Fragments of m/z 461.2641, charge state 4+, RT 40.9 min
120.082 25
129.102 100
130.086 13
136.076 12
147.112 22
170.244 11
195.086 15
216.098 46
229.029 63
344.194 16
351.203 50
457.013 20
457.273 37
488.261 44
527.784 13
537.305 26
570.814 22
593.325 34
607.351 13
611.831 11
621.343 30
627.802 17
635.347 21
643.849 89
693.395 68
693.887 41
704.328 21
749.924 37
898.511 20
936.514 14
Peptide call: KSQIVTNVRNTIHGFK
Conf.: firm, 99%
Molecular formula: C81H136N26O23
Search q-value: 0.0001
Protein: Heat shock 70 kDa protein 4L (HSPA4L, O95757)
Organism: Homo sapiens
Neutral mass: 1841.027 Da
Residues whose order the peaks leave open: K1-Q3, N7-T11, G14-F15
Marked peaks: 120.082 = F immonium; 129.102 = y1-H2O; 130.086 = y1-NH3; 147.112 = y1; 195.086 = internal-HG; 216.098 = internal-SQ; 344.194 = b3; 351.203 = y3; 457.013 = precursor-NH3(4+); 457.273 = b4; 488.261 = y4; 527.784 = y9-NH3(2+); 593.325 = y10(2+); 621.343 = b11(2+); 635.347 = y11-NH3(2+); 643.849 = y11(2+); 693.395 = y12(2+); 749.924 = y13(2+)

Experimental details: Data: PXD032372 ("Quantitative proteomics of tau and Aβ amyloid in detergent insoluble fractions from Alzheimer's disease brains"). Source species: Homo sapiens. Conditions of this sample: material: frontal cortex; clinical group: Alzheimer's disease. Protein digestion was performed with Lys-N. Mass spectrometer Orbitrap Eclipse, fragmentation HCD.